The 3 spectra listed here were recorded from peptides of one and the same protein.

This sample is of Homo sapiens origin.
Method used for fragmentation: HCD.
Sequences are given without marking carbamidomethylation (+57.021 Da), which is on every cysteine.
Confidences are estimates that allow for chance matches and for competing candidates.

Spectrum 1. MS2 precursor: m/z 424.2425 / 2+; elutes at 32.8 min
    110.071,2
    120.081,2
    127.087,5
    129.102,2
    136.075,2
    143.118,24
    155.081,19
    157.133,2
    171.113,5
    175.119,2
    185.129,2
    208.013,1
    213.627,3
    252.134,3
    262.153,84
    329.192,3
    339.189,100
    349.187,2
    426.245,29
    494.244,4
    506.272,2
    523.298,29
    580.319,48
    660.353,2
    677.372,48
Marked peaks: 127.087 -> internal PG-CO; 143.118 -> a2+; 155.081 -> internal PG; 171.113 -> b2+; 175.119 -> y1+; 213.627 -> y4++; 252.134 -> internal PGP; 262.153 -> y5++; 329.192 -> y3+; 339.189 -> y7++; 349.187 -> internal PGPP; 426.245 -> y4+; 506.272 -> y5-NH3+; 523.298 -> y5+; 580.319 -> y6+; 677.372 -> y7+
Hits:
- GLPGPPGPR (confidence 99%)

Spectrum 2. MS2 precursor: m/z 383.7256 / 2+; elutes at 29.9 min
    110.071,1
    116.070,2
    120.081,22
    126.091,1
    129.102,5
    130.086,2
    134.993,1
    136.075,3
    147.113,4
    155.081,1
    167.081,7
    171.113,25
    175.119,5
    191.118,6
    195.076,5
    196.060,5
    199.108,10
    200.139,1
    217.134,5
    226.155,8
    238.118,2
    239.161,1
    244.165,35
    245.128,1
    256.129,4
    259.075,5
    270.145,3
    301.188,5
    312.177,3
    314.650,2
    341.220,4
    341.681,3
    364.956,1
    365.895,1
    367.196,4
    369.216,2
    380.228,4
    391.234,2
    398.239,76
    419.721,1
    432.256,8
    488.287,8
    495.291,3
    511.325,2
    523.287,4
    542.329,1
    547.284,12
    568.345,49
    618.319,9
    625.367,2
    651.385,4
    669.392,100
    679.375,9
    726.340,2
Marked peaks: 129.102 -> y1-H2O+; 130.086 -> y1-NH3+; 147.113 -> y1+; 155.081 -> internal PG; 171.113 -> a2+; 199.108 -> b2+; 226.155 -> y2-H2O+; 238.118 -> b3-H2O+; 244.165 -> y2+; 256.129 -> b3+; 301.188 -> y3+; 341.220 -> a4+; 369.216 -> b4+; 380.228 -> y4-H2O+; 398.239 -> y4+; 495.291 -> a6+; 511.325 -> y5+; 523.287 -> b6+; 568.345 -> y6+; 651.385 -> y7-H2O+; 669.392 -> y7+
Hits:
- PTGLPGPK (confidence 99%)

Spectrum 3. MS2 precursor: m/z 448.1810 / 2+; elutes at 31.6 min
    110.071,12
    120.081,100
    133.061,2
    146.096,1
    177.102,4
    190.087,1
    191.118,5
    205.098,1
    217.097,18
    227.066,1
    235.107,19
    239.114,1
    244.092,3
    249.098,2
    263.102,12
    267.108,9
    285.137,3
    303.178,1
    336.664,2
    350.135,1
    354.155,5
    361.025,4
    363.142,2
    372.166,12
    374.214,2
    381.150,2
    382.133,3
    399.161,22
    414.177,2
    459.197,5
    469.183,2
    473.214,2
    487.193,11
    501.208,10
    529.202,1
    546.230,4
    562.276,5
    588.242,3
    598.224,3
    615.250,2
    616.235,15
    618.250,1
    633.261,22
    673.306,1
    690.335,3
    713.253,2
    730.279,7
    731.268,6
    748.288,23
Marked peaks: 110.071 -> immonium H; 120.081 -> immonium F; 133.061 -> y1+; 235.107 -> a2+; 239.114 -> internal HE-CO; 244.092 -> y2-H2O+; 249.098 -> internal HE-H2O; 263.102 -> b2+; 267.108 -> internal HE; 350.135 -> b3+; 354.155 -> internal SFH-H2O; 372.166 -> internal SFH; 381.150 -> y3-H2O+; 382.133 -> y3-NH3+; 399.161 -> y3+; 414.177 -> internal FHE; 487.193 -> internal DSFH; 501.208 -> internal SFHE; 529.202 -> y4-NH3+; 546.230 -> y4+; 615.250 -> y5-H2O+; 616.235 -> y5-NH3+; 633.261 -> y5+; 730.279 -> y6-H2O+; 731.268 -> y6-NH3+; 748.288 -> y6+
Hits:
- FDSFHEN (confidence 99%)
Likely interfering peptide: GFQGMAGAR [z=2] - 205.098 -> b2+; 303.178 -> y3+; 374.214 -> y4+; 562.276 -> y6+; 690.335 -> y7+

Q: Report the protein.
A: Collagen alpha-1(XX) chain (COL20A1, Q9P218).

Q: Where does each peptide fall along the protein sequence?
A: GLPGPPGPR (1144-1152), PTGLPGPK (1175-1182), FDSFHEN (1210-1216).

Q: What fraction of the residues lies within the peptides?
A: Coverage by residue: 24 of 1284 (2%).